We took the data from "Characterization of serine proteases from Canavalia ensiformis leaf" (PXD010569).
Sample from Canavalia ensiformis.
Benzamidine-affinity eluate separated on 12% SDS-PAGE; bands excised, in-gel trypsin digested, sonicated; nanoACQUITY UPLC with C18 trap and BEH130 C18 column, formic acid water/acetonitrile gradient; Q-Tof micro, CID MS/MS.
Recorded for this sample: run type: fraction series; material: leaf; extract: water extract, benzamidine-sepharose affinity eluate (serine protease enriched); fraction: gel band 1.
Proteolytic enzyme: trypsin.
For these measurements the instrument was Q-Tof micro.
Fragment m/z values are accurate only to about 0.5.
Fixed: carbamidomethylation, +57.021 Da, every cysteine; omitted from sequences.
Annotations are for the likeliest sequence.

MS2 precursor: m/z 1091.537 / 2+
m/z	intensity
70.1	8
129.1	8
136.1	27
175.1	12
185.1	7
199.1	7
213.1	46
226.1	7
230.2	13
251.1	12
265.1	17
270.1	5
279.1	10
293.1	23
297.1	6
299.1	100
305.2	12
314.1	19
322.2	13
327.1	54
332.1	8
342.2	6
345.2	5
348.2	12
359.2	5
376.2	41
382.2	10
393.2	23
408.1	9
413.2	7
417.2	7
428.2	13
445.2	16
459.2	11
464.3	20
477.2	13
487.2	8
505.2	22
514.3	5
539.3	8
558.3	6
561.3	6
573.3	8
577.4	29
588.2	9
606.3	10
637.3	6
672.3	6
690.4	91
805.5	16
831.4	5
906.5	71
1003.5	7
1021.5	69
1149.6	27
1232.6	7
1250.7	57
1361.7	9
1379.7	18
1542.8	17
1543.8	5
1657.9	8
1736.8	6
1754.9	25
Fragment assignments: 175.1 -> y1; 322.2 -> y2; 393.2 -> y3; 464.3 -> y4; 577.4 -> y5; 690.4 -> y6; 805.5 -> y7; 906.5 -> y8; 1021.5 -> y9; 1149.6 -> y10; 1250.7 -> y11; 1379.7 -> y12; 1542.8 -> y13; 1657.9 -> y14; 1754.9 -> y15; 327.1 -> b2; 428.2 -> b3; 305.2 -> y2-NH3; 376.2 -> y3-NH3; 1003.5 -> y9-H2O; 1232.6 -> y11-H2O; 1361.7 -> y12-H2O; 1736.8 -> y15-H2O; 299.1 -> a2; 70.1 -> imm. P; 1543.8 -> y13 13C
Call: YYTPDYETKDTDILAAFR (99%)
Share of listed intensity explained: 65%; Precursor neutral mass: 2181.059 Da; Order taken from the database: none